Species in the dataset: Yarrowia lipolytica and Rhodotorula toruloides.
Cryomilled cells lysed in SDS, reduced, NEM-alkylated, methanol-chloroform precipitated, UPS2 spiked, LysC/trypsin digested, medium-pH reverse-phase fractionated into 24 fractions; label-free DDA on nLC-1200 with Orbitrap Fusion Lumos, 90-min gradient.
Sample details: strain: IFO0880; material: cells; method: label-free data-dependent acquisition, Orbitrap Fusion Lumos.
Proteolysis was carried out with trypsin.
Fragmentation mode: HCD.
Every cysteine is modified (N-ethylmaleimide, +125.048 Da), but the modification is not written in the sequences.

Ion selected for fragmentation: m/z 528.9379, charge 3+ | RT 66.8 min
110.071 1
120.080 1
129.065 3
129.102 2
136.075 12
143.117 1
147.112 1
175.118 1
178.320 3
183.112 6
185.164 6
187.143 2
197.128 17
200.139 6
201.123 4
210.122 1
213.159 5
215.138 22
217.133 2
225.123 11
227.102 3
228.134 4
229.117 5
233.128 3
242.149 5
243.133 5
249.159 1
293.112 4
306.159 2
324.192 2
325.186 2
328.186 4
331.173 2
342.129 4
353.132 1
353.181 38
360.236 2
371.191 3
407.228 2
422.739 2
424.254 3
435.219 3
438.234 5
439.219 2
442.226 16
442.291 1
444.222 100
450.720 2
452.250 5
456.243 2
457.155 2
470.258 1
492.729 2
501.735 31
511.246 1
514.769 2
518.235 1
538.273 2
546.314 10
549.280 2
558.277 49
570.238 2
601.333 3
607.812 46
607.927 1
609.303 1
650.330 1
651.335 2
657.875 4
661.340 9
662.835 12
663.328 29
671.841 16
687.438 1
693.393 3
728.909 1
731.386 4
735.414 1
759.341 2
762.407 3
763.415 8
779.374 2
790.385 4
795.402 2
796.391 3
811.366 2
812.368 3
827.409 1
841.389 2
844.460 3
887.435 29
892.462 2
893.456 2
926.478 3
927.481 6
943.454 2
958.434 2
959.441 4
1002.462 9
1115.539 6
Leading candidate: ELQVLDPEDWGRK 99%
Modifications: none
Elemental formula: C70H109N19O23
Theoretical neutral mass: 1583.7944 Da
Bonds covered: 10 of 12
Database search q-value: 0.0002
From protein: BY PROTMAP: gi|647397673|emb|CDR40909.1| RHTO0S05e08636g1_1 [Rhodosporidium toruloides] (FGENESH: predicted gene_12.213, A0A0K3CNC3)
Location: 70-82
Protein's organism: Rhodotorula toruloides
Precursor neutral mass: 1583.792 Da
Identified fragments: 147.112 = y1, 360.236 = y3, 546.314 = y4, 661.340 = y5, 331.173 = y5++, 790.385 = y6, 887.435 = y7, 444.222 = y7++, 1002.462 = y8, 501.735 = y8++, 1115.539 = y9, 558.277 = y9++, 607.812 = y10++, 671.841 = y11++, 243.133 = b2, 371.191 = b3, 470.258 = b4, 129.102 = y1-H2O, 435.219 = y7-H2O++, 492.729 = y8-H2O++, 662.835 = y11-H2O++, 663.328 = y11-NH3++, 225.123 = b2-H2O, 353.181 = b3-H2O, 452.250 = b4-H2O, 215.138 = a2, 185.164 = int VL-CO, 200.139 = int QV-CO, 201.123 = int LD-CO, 213.159 = int VL, 227.102 = int PE, 228.134 = int QV, 229.117 = int LD, 242.149 = int LQ, 328.186 = int VLD, 342.129 = int DPE, 456.243 = int QVLD, 457.155 = int DPED